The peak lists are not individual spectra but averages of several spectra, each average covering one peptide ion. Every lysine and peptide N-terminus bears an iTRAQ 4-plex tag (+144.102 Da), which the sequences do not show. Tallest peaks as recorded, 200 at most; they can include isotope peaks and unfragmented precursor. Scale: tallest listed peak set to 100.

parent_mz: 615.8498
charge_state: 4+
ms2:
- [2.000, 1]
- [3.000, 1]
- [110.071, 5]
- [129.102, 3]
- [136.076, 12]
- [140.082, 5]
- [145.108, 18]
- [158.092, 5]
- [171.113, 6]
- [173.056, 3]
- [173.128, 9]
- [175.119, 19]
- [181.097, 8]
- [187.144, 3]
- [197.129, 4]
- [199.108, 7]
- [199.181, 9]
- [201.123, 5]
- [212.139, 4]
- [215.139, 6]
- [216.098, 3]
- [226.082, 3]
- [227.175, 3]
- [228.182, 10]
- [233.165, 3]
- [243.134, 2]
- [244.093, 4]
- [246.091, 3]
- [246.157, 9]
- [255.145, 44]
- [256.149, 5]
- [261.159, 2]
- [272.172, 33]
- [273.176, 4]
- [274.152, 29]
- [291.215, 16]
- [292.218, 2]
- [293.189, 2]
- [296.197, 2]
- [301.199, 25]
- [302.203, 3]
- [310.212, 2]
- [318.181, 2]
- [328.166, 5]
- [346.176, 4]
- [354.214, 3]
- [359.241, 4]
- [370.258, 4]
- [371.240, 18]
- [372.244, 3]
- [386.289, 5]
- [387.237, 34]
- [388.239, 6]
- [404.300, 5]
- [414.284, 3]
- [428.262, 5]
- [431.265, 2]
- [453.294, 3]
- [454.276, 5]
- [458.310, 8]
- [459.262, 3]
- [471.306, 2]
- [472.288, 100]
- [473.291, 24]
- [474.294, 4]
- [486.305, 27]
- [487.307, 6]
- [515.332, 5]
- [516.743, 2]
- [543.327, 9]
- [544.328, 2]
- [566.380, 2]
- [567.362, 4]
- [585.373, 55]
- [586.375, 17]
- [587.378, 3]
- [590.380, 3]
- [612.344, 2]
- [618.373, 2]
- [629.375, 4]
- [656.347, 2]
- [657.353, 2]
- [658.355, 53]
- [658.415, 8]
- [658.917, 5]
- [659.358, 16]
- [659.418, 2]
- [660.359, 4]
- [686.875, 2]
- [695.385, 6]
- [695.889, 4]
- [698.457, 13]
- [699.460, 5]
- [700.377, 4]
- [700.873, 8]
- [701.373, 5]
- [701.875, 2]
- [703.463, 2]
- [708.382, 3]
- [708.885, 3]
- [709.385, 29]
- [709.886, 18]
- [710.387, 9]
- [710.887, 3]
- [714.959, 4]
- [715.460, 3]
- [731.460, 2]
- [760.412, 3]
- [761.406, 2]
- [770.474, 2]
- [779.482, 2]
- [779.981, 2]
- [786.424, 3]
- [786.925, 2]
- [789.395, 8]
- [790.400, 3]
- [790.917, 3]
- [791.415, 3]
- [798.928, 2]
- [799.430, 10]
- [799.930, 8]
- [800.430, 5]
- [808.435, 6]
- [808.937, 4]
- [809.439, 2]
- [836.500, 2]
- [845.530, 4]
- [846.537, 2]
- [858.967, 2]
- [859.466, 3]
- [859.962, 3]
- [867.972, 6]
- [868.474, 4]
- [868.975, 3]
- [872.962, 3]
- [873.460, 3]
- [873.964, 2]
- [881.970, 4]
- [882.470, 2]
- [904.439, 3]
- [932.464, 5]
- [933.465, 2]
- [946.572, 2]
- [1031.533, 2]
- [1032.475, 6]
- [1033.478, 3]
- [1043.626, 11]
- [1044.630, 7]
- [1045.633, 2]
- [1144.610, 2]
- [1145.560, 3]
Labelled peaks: 175.119 [y1 +R]; 272.172 [y2 +P]; 371.240 [y3 +V]; 472.288 [y4 +T]; 585.373 [y5 +I]; 293.189 [y5^2]; 698.457 [y6 +L]; 845.530 [y7 +F]; 946.572 [y8 +T]; 1043.626 [y9 +P]; 658.415 [y10^2 +K]; 714.959 [y11^2 +L]; 779.482 [y12^2 +E]; 836.500 [y13^2 +N]; 274.152 [b1 +E]; 387.237 [b2 +L]; 486.305 [b3 +V]; 543.327 [b4 +G]; 658.355 [b5 +D]; 789.395 [b6 +M]; 1032.475 [b8 +NE]; 1145.560 [b9 +L]; 709.385 [b10^2 +K]; 808.435 [b12^2 +PT]; 881.970 [b13^2 +F]; 158.092 [y1-17]; 255.145 [y2-17]; 354.214 [y3-17]; 454.276 [y4-18]; 567.362 [y5-18]; 770.474 [y12-18^2]; 700.377 [b10-18^2]; 700.873 [b10-17^2]; 799.430 [b12-18^2]; 872.962 [b13-18^2]; 246.157 [a1]; 359.241 [a2]; 458.310 [a3]; 515.332 [a4]; 761.406 [a6]; 171.113 [int(PT-28)]; 173.056 [int(GD)]; 173.128 [int(TV-28)]; 181.097 [int(PT-18)]; 187.144 [int(IT-28)]; 197.129 [int(VP)]; 199.108 [int(PT)]; 199.181 [int(LI-28)]; 201.123 [int(TV)]; 215.139 [int(IT)]; 216.098 [int(NE-28)]; 226.082 [int(NE-18)]; 227.175 [int(LI)]; 233.165 [int(FL-28)]; 243.134 [int(EL)]; 244.093 [int(NE)]; 246.091 [int(MN)]; 261.159 [int(FL)]; 328.166 [int(PTF-18)]; 346.176 [int(PTF)]; 370.258 [int(KP)]; 386.289 [int(LK)]; 453.294 [int(KPT-18)]; 459.262 [int(PTFL)]; 471.306 [int(KPT)]; 618.373 [int(KPTF)]; 629.375 [int(NELK)]; 145.108 [tag ion]; 256.149 [y2-17 iso1]; 273.176 [y2 iso1]; 372.244 [y3 iso1]; 388.239 [b2 iso1]; 473.291 [y4 iso1]; 474.294 [y4 iso2]; 487.307 [b3 iso1]; 544.328 [b4 iso1]; 586.375 [y5 iso1]; 587.378 [y5 iso2]; 658.917 [y10^2 iso1]; 659.358 [b5 iso1]; 659.418 [y10^2 iso2]; 660.359 [b5 iso2]; 699.460 [y6 iso1]; 701.373 [b10-17^2 iso1]; 701.875 [b10-17^2 iso2]; 709.886 [b10^2 iso1]; 710.387 [b10^2 iso2]; 710.887 [b10^2 iso3]; 715.460 [y11^2 iso1]; 779.981 [y12^2 iso1]; 790.400 [b6 iso1]; 791.415 [b6 iso2]; 799.930 [b12-18^2 iso1]; 800.430 [b12-18^2 iso2]; 808.937 [b12^2 iso1]; 809.439 [b12^2 iso2]; 846.537 [y7 iso1]; 873.460 [b13-18^2 iso1]; 873.964 [b13-18^2 iso2]; 882.470 [b13^2 iso1]; 1033.478 [b8 iso1]; 1044.630 [y9 iso1]; 1045.633 [y9 iso2]
Putative peptide: ELVGDMNELKPTFLITVPR (confidence 0.99)
Molecular formula: C106[13C]6H186N26[15N]2O31S | Theoretical neutral mass: 2459.3702 Da | Bond coverage: 18 of 18

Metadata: Source organism: Plasmodium falciparum. The spectra were recorded with HCD fragmentation.